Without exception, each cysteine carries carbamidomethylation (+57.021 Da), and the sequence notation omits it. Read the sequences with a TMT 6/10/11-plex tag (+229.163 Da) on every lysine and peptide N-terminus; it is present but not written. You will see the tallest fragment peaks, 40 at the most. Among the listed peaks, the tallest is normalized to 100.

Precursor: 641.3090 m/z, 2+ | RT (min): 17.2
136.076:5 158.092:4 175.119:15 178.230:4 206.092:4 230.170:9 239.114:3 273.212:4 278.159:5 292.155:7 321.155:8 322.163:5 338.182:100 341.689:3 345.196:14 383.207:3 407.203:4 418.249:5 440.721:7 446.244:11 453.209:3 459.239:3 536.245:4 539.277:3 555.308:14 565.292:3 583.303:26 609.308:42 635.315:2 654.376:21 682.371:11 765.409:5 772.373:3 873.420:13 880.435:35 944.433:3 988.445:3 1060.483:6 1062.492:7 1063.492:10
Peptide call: DTHVM[Oxidation]DYR, probability 99%
PTMs: oxidation on M5
Formula: C51[13C]4H85N14[15N]O18S
Theoretical neutral mass: 1280.6022 Da
Intensity explained: 83%
Cleavages seen: 7 of 7
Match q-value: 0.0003
Measured neutral mass: 1280.603 Da
Order taken from the database: none
Labelled peaks: y1 at 175.119, y2 at 338.182, y3 at 453.209, b1 at 345.196, b2 at 446.244, b3 at 583.303, b4 at 682.371, b4^2 at 341.689, b6 at 944.433, y1-NH3 at 158.092, y2-NH3 at 321.155, y4-CH4SO at 536.245, y5-CH4SO at 635.315, y6-CH4SO at 772.373, y7-CH4SO at 873.420, b3-H2O at 565.292, b5-CH4SO at 765.409, b6-CH4SO at 880.435, a2 at 418.249, a3 at 555.308, a4 at 654.376, parent-CH4SO^2 at 609.308, internal-TH at 239.114, imm(Y) at 136.076, intact tag at 230.170

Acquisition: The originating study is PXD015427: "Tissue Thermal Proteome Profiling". Species sampled: Rattus norvegicus. The sample was digested using trypsin. Spectra from Q Exactive, fragmentation method HCD.